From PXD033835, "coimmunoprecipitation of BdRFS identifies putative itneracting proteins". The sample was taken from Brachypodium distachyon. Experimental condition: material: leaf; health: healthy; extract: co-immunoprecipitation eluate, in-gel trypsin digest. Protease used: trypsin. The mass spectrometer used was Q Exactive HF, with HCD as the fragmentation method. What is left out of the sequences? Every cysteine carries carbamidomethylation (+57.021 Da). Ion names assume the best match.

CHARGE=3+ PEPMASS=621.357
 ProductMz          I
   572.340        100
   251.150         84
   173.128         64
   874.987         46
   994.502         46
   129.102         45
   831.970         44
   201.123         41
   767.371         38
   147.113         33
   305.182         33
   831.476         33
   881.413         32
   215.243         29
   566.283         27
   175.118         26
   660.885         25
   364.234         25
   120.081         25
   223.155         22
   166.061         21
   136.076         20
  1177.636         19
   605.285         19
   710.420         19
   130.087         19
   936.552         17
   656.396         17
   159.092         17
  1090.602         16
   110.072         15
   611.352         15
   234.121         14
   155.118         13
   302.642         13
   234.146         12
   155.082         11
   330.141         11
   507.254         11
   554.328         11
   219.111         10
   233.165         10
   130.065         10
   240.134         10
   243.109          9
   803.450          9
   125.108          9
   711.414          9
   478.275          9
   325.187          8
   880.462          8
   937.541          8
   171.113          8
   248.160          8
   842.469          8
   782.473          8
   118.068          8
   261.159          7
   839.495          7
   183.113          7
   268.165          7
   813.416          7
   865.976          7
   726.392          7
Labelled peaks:
572.34,y6
173.13,a2
874.99,y18^2+
129.10,y1-H2O
201.12,b2
147.11,y1
305.18,y3
831.48,y17^2+
660.89,y13^2+
1177.64,b12
710.42,y14^2+
130.09,y1-NH3
936.55,y10
611.35,y12^2+
330.14,internal SGGQ
554.33,y6-H2O
240.13,b3-H2O
243.11,internal GGQ
325.19,internal PGIG
248.16,y2
782.47,y8
839.50,y9
183.11,b2-H2O
268.17,internal GPL
865.98,y18-H2O^2+
Match: LSGGQVVREPGPLPGIGTK
Conf.: 99%
Next best: n/a
Cleavages seen: 13 of 18 | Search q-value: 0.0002 | From protein: lactoylglutathione lyase (LOC100839008, I1HZJ3) | Residues: 305-323